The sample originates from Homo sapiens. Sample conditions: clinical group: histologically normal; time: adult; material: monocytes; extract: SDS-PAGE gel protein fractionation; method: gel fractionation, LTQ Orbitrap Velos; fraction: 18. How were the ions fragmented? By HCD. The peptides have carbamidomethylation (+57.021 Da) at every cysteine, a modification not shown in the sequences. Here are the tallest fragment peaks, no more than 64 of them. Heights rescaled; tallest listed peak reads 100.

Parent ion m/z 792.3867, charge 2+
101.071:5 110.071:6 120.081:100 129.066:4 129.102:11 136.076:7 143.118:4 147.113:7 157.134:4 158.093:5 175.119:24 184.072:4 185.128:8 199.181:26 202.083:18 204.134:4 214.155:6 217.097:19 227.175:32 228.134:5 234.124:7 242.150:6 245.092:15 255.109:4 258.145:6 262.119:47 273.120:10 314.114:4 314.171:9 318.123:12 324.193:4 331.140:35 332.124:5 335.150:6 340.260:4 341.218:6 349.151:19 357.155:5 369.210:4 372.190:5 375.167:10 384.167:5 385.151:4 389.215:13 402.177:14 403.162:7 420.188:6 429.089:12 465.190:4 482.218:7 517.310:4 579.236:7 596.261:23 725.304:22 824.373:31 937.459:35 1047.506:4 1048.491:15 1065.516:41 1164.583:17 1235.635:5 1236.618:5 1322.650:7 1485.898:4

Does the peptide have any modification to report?
No modifications to list.

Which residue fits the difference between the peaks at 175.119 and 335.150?
With a residue mass of 160.031, cysteine (C) with carbamidomethylation matches the gap of 160.031.

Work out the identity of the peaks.
120.081: Imm-F, 262.119: b2+, 1065.516: y8+, 937.459: y7+, 331.140: b3-H2O+, 824.373: y6+, 175.119: y1+, 596.261: y4+, 725.304: y5+, 349.151: b3+, 202.083: internal NS, 1164.583: y9+, 245.092: b2-NH3+, 1048.491: y8-NH3+, 402.177: b4-H2O+, 318.123: y2-NH3+, 273.120: internal NSA, 234.124: a2+, 1322.650: y11+, 579.236: y4-NH3+, 482.218: y3+, 403.162: b4-NH3+, 214.155: internal QL-CO, 335.150: y2+, 242.150: internal QL, 341.218: internal VQL, 420.188: b4+, 258.145: internal SAV, 332.124: b3-NH3+, 101.071: Imm-Q, 158.093: y1-NH3+, 228.134: internal VQ, 372.190: internal NSAV, 1047.506: y8-H2O+, 184.072: internal NS-H2O, 255.109: internal NSA-H2O, 465.190: y3-NH3+

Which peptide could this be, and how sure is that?
FNSAVQLVENFCR
Reliability: 99%

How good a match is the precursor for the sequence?
The theoretical m/z is 792.3854, which gives an error of +1.7 ppm.

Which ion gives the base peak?
For m/z 120.081, the assignment is Imm-F: the immonium ion of phenylalanine.